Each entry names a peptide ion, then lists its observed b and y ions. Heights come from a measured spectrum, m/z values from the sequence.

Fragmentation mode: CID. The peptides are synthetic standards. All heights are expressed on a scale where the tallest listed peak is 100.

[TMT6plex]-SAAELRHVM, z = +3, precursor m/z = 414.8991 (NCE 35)
150.06	6.0 "y1"
249.13	6.0 "y2"
328.19	31.0 "y5^2"
386.19	2.0 "y3"
388.24	2.0 "b2"
429.26	10.0 "b6^2"
459.28	3.0 "b3"
497.79	100.0 "b7^2"
542.29	2.0 "y4"
547.32	37.0 "b8^2"
588.32	20.0 "b4"
655.37	2.0 "y5"

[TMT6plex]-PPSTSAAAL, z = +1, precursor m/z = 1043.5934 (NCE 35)
511.31	7.0 "b3"
612.36	16.0 "b4"
699.39	22.0 "b5"
717.38	2.0 "y8"
770.42	50.0 "b6"
841.46	92.0 "b7"
912.50	100.0 "b8"

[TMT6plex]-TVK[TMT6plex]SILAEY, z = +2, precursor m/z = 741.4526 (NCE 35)
311.12	1.0 "y2"
331.22	3.0 "b1"
430.29	4.0 "b2"
437.79	19.0 "b4^2"
494.33	34.0 "b5^2"
495.24	22.0 "y4"
550.88	51.0 "b6^2"
576.35	1.0 "y8^2"
586.39	54.0 "b7^2"
608.33	1.0 "y5"
650.92	100.0 "b8^2"
695.36	2.0 "y6"
787.54	3.0 "b3"
874.58	3.0 "b4"
987.66	6.0 "b5"
1052.62	4.0 "y7"
1100.74	4.0 "b6"
1151.69	3.0 "y8"
1171.78	3.0 "b7"

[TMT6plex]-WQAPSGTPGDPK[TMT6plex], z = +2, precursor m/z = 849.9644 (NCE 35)
376.28	5.0 "y1"
416.25	3.0 "b1"
473.33	100.0 "y2"
544.31	9.0 "b2"
588.36	1.0 "y3"
615.35	15.0 "b3"
742.43	7.0 "y5"
799.43	1.0 "b5"
957.50	9.0 "b7"
1084.58	8.0 "y9"
1155.62	3.0 "y10"
1226.60	85.0 "b10"

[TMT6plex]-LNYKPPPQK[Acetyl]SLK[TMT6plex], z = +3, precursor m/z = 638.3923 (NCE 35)
373.75	2.0 "y4^2"
374.73	2.0 "b4^2"
376.28	12.0 "y1"
423.26	3.0 "b5^2"
471.78	6.0 "b6^2"
486.31	6.0 "y6^2"
489.36	8.0 "y2"
520.31	4.0 "b7^2"
534.83	9.0 "y7^2"
576.39	20.0 "y3"
583.36	100.0 "y8^2"
584.34	33.0 "b8^2"
620.36	3.0 "b3"
669.39	31.0 "b9^2"
712.91	10.0 "b10^2"
746.50	9.0 "y4"
748.46	46.0 "b4"
769.45	7.0 "b11^2"
785.96	1.0 "y11^2"
845.51	2.0 "b5"
874.56	2.0 "y5"
971.61	5.0 "y6"
1068.66	3.0 "y7"
1165.71	3.0 "y8"
1167.67	2.0 "b8"

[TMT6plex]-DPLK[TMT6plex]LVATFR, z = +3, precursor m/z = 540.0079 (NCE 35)
175.12	3.0 "y1"
345.20	25.0 "b1"
442.25	2.0 "b2"
456.80	5.0 "b4^2"
494.27	2.0 "y4"
513.34	12.0 "b5^2"
532.34	1.0 "y7^2"
562.88	13.0 "b6^2"
593.34	3.0 "y5"
598.39	13.0 "b7^2"
637.41	100.0 "y9^2"
648.92	12.0 "b8^2"
706.42	2.0 "y6"
722.45	4.0 "b9^2"

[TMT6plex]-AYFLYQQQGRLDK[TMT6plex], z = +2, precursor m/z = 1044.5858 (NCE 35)
301.21	5.0 "b1"
376.28	49.0 "y1"
464.27	23.0 "b2"
473.29	13.0 "y6^2"
491.30	6.0 "y2"
601.35	2.0 "y8^2"
604.39	6.0 "y3"
611.34	31.0 "b3"
682.88	2.0 "y9^2"
724.42	36.0 "b4"
739.42	3.0 "y10^2"
742.90	7.0 "b10^2"
760.49	4.0 "y4"
799.44	7.0 "b11^2"
812.95	8.0 "y11^2"
817.51	15.0 "y5"
856.95	100.0 "b12^2"
887.49	22.0 "b5"
894.49	14.0 "y12^2"
945.57	10.0 "y6"
1015.55	33.0 "b6"
1073.63	7.0 "y7"
1143.60	12.0 "b7"
1201.69	13.0 "y8"
1271.66	10.0 "b8"
1328.68	3.0 "b9"
1364.75	30.0 "y9"
1477.83	15.0 "y10"
1484.78	6.0 "b10"
1597.87	5.0 "b11"
1624.90	11.0 "y11"
1712.90	79.0 "b12"
1787.96	9.0 "y12"